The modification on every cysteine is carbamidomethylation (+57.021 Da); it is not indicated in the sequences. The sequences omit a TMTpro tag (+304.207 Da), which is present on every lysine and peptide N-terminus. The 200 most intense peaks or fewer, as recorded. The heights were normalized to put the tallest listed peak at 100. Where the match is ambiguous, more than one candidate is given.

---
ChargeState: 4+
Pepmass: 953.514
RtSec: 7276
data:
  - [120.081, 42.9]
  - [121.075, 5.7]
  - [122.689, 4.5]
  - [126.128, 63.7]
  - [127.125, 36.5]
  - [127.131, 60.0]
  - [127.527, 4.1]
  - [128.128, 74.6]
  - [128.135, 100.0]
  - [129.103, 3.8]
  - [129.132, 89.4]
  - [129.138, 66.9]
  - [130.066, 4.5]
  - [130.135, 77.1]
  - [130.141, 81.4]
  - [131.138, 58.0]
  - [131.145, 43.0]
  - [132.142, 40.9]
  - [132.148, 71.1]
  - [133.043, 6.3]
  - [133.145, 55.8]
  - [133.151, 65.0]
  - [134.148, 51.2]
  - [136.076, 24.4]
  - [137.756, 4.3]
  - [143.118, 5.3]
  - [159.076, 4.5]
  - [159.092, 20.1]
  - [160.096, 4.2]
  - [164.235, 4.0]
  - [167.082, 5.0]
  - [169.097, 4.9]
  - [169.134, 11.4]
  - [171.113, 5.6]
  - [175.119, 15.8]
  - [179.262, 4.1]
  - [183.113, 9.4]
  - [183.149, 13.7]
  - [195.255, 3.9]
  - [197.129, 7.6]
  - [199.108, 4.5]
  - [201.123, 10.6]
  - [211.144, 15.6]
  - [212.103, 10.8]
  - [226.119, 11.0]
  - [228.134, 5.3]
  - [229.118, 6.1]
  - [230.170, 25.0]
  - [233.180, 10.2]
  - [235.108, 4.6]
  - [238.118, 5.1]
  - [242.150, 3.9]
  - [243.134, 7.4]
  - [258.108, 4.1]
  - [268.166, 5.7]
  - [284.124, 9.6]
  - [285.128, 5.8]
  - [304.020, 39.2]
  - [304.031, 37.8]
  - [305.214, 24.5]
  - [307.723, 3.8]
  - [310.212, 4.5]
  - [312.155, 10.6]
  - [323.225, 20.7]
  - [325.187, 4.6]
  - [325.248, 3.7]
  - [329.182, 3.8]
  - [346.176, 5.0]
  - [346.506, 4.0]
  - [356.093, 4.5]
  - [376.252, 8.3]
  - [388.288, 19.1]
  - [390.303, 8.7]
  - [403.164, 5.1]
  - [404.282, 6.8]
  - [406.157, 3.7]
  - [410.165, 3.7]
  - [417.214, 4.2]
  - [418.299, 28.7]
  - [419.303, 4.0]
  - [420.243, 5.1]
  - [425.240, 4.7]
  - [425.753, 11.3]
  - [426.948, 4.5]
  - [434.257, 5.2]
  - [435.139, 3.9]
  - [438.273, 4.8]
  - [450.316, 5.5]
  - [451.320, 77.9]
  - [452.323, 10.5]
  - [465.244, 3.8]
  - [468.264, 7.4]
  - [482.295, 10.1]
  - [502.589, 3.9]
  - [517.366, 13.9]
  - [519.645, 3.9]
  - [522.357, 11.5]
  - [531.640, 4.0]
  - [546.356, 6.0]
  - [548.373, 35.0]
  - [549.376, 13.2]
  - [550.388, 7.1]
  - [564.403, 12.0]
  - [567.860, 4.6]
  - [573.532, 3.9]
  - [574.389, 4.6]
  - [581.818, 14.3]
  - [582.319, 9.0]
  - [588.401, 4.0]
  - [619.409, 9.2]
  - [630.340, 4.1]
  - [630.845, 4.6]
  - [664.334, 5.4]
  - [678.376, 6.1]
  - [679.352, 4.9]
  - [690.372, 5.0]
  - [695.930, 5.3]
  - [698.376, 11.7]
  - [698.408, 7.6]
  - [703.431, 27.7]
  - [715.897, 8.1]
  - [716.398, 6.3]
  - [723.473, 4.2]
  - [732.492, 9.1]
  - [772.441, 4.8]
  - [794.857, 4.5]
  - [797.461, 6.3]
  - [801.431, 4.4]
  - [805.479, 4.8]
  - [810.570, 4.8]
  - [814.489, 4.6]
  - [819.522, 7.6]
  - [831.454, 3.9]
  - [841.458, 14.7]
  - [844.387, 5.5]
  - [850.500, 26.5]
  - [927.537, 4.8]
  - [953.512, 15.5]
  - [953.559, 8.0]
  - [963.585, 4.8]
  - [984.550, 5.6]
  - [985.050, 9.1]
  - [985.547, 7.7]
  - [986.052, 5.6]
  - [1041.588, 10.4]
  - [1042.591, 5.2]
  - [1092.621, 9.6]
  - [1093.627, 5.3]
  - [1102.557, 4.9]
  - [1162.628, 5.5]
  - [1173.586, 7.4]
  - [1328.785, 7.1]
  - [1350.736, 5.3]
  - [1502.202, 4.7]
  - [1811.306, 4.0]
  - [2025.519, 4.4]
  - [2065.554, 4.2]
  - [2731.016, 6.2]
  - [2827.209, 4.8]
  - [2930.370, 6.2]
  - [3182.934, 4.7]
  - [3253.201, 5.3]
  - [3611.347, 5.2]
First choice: LVGEFLEVTCISPTFICDHPQIMSPLAK (0.90)
PTMs: only the fixed ones
Formula: C160[13C]14H278N36[15N]4O48S3
Theoretical neutral mass: 3810.0055 Da
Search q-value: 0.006
Source protein: Lysine--tRNA ligase (Kars1, Q5XIM7)
Protein positions: 476-503
Species: Rattus norvegicus
Fragment annotation: 451.320 -> y1 +K, 522.357 -> y2 +A, 732.492 -> y4 +PL, 819.522 -> y5 +S, 418.299 -> b1 +L, 517.366 -> b2 +V, 574.389 -> b3 +G, 703.431 -> b4 +E, 850.500 -> b5 +F, 963.585 -> b6 +L, 1092.621 -> b7 +E, 390.303 -> a1, 953.512 -> parent^4+, 346.176 -> int PTF, 120.081 -> imm. F, 133.043 -> imm. C(cam), 305.214 -> intact tag, 126.128 -> reporter ion, 127.125 -> reporter ion, 127.131 -> reporter ion, 128.128 -> reporter ion, 128.135 -> reporter ion, 129.132 -> reporter ion, 129.138 -> reporter ion, 130.135 -> reporter ion, 130.141 -> reporter ion, 131.138 -> reporter ion, 131.145 -> reporter ion, 132.142 -> reporter ion, 132.148 -> reporter ion, 133.145 -> reporter ion, 133.151 -> reporter ion, 134.148 -> reporter ion, 419.303 -> b1 isotope, 452.323 -> y1 isotope, 1093.627 -> b7 isotope

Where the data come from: The material is from Rattus norvegicus. Male Wistar rats were fed the direct thyroid toxicant propylthiouracil or the indirect toxicant phenytoin at two doses for 2 or 4 weeks, or 4 weeks plus 2 weeks recovery, with vehicle-diet controls, to study thyroid toxicity by multi-omics. Liver and thyroid proteomes were measured in TMTpro 16-plex mixes, each combining treatment groups, controls and a pooled reference. The runs here are the two fractions of one liver TMT mix. Sample details: strain: Wistar (RjHan:WI), male; material: liver; fraction: 1. The protease here was trypsin. Spectra from Q Exactive HF, fragmentation method HCD.